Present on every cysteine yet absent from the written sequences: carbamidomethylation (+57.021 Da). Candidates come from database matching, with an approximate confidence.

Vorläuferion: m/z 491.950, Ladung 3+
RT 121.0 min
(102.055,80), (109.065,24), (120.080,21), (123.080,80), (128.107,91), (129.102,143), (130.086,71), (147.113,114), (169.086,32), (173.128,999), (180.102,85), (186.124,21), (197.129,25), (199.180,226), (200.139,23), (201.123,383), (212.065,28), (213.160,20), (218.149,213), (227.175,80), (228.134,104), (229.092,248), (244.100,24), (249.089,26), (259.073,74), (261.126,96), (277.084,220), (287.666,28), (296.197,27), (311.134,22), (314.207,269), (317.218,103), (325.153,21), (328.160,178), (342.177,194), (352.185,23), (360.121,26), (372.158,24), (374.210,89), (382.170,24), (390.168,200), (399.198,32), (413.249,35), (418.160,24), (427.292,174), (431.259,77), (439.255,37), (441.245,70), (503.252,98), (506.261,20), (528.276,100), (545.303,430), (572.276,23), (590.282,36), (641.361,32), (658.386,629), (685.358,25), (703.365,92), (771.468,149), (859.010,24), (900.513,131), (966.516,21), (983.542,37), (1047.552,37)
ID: TVLIM[+15.9949]ELINNVAK (99%)
Modifications: oxidation on M5 | Matched intensity: 89% | Cleavages seen: 11 of 12 | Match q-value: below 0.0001 | Neutral mass: 1472.828 Da | Order not fixed by the main ion series: T1-V2
Peak annotations: {"173.128": "a2", "658.386": "y6", "545.303": "y5", "201.123": "b2", "314.207": "b3", "229.092": "internal NN", "199.180": "internal LI-CO", "277.084": "internal M[+15.9949]E", "218.149": "y2", "390.168": "internal IM[+15.9949]E", "342.177": "internal INN", "328.160": "internal NNV", "427.292": "b4", "771.468": "y7", "129.102": "y1-H2O", "900.513": "y8", "147.113": "y1", "228.134": "internal IN", "317.218": "y3", "528.276": "y5-NH3", "503.252": "internal LIM[+15.9949]E", "261.126": "internal IM[+15.9949]", "703.365": "b6", "374.210": "internal LIM[+15.9949]", "102.055": "imm E", "227.175": "internal LI", "431.259": "y4", "259.073": "internal M[+15.9949]E-H2O", "130.086": "y1-NH3", "441.245": "internal INNV", "1047.552": "y9", "413.249": "y4-H2O", "399.198": "internal NNVA", "641.361": "y6-NH3", "296.197": "b3-H2O", "249.089": "internal M[+15.9949]E-CO", "685.358": "b6-H2O", "372.158": "internal IM[+15.9949]E-H2O", "200.139": "y2-H2O", "213.160": "internal VL"}

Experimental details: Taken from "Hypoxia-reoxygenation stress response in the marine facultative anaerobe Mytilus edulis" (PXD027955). The sample derives from Mytilus edulis. Recorded for this sample: material: digestive gland mitochondria; extract: phosphoprotein enrichment; treatment: hypoxia-reoxygenation (10 min anoxia, 15 min reoxygenation). The proteins were cleaved with trypsin. The instrument was Q Exactive.